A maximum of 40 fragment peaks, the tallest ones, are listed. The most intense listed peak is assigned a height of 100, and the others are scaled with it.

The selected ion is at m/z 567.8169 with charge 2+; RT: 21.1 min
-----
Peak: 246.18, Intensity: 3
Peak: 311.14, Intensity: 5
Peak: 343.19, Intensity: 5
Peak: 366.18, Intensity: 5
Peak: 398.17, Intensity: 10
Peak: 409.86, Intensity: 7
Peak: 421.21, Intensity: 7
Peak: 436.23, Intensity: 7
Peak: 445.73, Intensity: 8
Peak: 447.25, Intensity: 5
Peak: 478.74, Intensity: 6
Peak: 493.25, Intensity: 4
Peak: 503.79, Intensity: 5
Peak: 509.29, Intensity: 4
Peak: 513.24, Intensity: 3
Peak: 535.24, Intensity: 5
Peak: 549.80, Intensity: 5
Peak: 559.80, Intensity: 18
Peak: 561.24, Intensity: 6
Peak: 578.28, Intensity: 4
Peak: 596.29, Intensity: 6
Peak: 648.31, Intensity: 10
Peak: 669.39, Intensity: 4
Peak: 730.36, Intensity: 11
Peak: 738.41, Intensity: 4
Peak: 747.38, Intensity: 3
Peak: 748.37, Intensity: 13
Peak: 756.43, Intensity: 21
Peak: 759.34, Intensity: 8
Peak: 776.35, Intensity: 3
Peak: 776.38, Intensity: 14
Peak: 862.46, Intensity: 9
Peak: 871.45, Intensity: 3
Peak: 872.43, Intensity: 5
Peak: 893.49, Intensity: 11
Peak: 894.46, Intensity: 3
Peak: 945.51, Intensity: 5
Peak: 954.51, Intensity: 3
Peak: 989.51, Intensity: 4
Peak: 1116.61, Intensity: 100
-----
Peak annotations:
m/z 246.18: y2
m/z 669.39: y5
m/z 756.43: y6
m/z 893.49: y7
m/z 447.25: y7²⁺
m/z 503.79: y8²⁺
m/z 776.38: b6
m/z 738.41: y6-H2O
m/z 596.29: b5-NH3
m/z 759.34: b6-NH3
m/z 871.45: b7-H2O
m/z 872.43: b7-NH3
m/z 436.23: b7-H2O²⁺
Peptide call: QIHSFYLVK
Est. probability: 0.50
Could also be: QIHSFYIVK, probability 0.50
Neutral mass: 1133.619 Da

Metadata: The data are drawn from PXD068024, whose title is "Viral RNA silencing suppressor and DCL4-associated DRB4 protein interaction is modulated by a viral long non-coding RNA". The sample material stems from Nicotiana benthamiana. Proteins were cut into peptides with trypsin.